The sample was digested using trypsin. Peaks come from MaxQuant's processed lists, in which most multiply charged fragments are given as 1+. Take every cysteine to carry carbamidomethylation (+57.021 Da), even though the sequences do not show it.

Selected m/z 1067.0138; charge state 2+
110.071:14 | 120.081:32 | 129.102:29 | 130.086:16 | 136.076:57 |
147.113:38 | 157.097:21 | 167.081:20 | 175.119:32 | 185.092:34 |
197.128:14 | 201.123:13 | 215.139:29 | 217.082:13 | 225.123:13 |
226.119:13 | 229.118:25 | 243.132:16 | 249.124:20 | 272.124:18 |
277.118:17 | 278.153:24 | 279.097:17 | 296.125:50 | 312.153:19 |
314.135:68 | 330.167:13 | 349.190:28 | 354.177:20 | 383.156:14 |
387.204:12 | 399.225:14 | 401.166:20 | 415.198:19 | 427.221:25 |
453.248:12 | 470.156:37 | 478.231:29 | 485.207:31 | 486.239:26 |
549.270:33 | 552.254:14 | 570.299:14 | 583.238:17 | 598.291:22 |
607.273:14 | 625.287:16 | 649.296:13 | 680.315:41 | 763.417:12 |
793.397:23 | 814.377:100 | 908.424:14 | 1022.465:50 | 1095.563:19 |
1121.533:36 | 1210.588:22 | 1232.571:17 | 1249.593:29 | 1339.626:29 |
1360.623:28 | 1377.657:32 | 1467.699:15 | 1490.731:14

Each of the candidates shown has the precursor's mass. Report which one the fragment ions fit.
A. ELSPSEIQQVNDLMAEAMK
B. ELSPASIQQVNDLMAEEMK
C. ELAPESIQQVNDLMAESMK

A, i.e. ELSPSEIQQVNDLMAEAMK.

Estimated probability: 0.99
Fragment assignments: 129.10 = y1-H2O, 130.09 = y1-NH3, 147.11 = y1, 215.14 = a2, 225.12 = b2-H2O, 243.13 = b2, 272.12 = internal SPS, 278.15 = y2, 296.13 = internal PSE-H2O, 312.15 = b3-H2O, 314.14 = internal PSE, 330.17 = b3, 349.19 = y3, 399.23 = a4, 401.17 = internal SPSE, 427.22 = b4, 478.23 = y4, 549.27 = y5, 680.32 = y6, 793.40 = y7, 908.42 = y8, 1022.47 = y9, 1121.53 = y10, 1232.57 = y11-NH3, 1249.59 = y11, 1360.62 = y12-NH3, 1377.66 = y12, 1490.73 = y13